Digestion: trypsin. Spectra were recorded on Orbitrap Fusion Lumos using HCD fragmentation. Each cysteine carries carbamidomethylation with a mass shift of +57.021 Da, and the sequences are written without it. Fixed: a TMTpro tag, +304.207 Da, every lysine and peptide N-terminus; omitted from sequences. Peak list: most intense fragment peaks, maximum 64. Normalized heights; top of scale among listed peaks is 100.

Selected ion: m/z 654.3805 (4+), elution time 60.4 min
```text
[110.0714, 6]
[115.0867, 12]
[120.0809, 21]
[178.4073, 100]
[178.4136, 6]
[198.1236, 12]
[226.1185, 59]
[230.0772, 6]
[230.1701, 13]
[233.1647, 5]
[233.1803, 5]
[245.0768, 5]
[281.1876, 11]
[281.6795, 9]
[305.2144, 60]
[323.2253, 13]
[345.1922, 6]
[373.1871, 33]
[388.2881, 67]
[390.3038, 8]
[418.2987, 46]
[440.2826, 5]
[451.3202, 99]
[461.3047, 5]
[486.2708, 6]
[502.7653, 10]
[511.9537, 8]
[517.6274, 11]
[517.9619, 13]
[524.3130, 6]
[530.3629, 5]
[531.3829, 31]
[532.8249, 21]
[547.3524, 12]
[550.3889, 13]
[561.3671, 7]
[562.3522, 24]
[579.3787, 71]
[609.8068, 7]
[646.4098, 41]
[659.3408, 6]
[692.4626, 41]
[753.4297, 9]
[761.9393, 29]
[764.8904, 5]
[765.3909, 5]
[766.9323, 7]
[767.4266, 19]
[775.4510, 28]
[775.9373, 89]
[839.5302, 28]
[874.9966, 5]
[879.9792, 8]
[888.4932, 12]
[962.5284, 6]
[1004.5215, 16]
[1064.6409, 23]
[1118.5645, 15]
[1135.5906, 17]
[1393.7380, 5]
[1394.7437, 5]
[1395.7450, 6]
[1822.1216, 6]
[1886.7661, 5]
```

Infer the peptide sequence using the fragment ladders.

The precursor's neutral mass is 2613.493 Da, given m/z 654.3805 and charge 4+.

We read the y series from the C-terminus, starting from water plus a proton (19.018):
y1 451.3202: +432.3024 = K(+304.21)
y2 579.3787: +128.0585 = Q
y3 692.4626: +113.0839 = L/I
y4 839.5302: +147.0676 = F
y6 1064.6409: +225.1107 = a gap, perhaps P + Q
Remainder from the last y ion to MH+: 1549.86 = residues left unassigned

b series, reading in from the N-terminus, initial value a proton (1.007):
b1 418.2987: +417.2914 = L/I with the terminal +304.21
b2 531.3829: +113.0842 = L/I
b3 646.4098: +115.0269 = D
b4 775.4510: +129.0412 = E
b6 1004.5215: +229.0705 = a gap, perhaps D + N
b7 1118.5645: +114.0430 = N

From b 1118.5645, y 1064.6409 and the neutral mass: 432.30 = K(+304.21)

Result: LLDE<229.0705>NK<225.1107>FLQK, incomplete where a mass is shown. Any L could be I.

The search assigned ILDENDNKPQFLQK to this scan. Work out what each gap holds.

229.0705 Da is ND, whose residues add up to 229.070.
225.1107 Da is PQ, whose residues add up to 225.111.
The peptide's calculated mass is 2613.495 Da.

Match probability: 99%
Ions assigned:
y(1)+	451.3202
b(8)++	775.9373
y(2)+	579.3787
intact tag	305.2144
int. PQ	226.1185
b(1)+	418.2987
b(3)+	646.4098
y(3)+	692.4626
int. PQF	373.1871
b(2)+	531.3829
y(4)+	839.5302
b(4)+	775.4510
y(2)-NH3+	562.3522
y(6)+	1064.6409
imm(F)	120.0809
y(6)++	532.8249
b(8)-NH3++	767.4266
b(6)+	1004.5215
b(7)+	1118.5645
int. NK	547.3524
int. PQ-CO	198.1236
b(10)++	888.4932
y(2)-NH3++	281.6795
a(1)+	390.3038
b(10)-NH3++	879.9792
y(2)-H2O+	561.3671
b(8)-H2O++	766.9323
y(6)-NH3++	524.3130
int. ND	230.0772
int. PQFL	486.2708
int. DE	245.0768
int. KP	530.3629